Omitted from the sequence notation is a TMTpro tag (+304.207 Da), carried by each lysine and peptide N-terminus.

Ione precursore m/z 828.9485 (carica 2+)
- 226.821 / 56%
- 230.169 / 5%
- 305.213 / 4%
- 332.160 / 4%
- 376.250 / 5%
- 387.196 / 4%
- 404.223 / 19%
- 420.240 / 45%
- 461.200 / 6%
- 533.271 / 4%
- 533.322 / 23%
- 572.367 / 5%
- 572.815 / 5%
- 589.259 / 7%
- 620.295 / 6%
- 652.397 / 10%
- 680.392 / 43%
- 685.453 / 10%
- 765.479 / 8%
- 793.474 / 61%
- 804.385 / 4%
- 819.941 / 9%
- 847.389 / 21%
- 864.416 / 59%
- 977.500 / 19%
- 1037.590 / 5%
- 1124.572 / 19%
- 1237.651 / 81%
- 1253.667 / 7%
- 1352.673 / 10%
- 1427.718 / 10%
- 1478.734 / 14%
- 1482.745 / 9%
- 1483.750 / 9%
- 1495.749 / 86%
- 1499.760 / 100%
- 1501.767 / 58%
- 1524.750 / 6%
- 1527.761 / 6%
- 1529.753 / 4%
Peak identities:
404.223,y3+
533.271,y4+
620.295,y5+
864.416,y7+
977.500,y8+
1124.572,y9+
1237.651,y10+
420.240,b1+
533.322,b2+
680.392,b3+
793.474,b4+
1037.590,b6+
1253.667,b8+
387.196,y3-NH3+
847.389,y7-NH3+
652.397,a3+
765.479,a4+
819.941,parent-H2O++
332.160,internal PFS
461.200,internal PFSE
589.259,internal PFSEQ
305.213,whole tag
Match: DLFLPFSEQTR
Reliability: 0.99
Also possible: none close
Calculated mass: 1655.8844 Da; Explained intensity: 54%; Backbone bonds with an ion: 7 of 10; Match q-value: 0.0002; Protein match: Nucleic acid binding protein (Bd1395, Q6MN66); Residues: 95-105; Organism: Bdellovibrio bacteriovorus; Observed mass: 1655.882 Da

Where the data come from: In terms of species, the sample is from Bdellovibrio bacteriovorus HD100. Conditions of this sample: strain: HD100 and K-12 MG1655; material: cell pellet; genotype: wild type; medium: Ca/HEPES buffer. The protease here was trypsin. MS instrument: Orbitrap Fusion Lumos.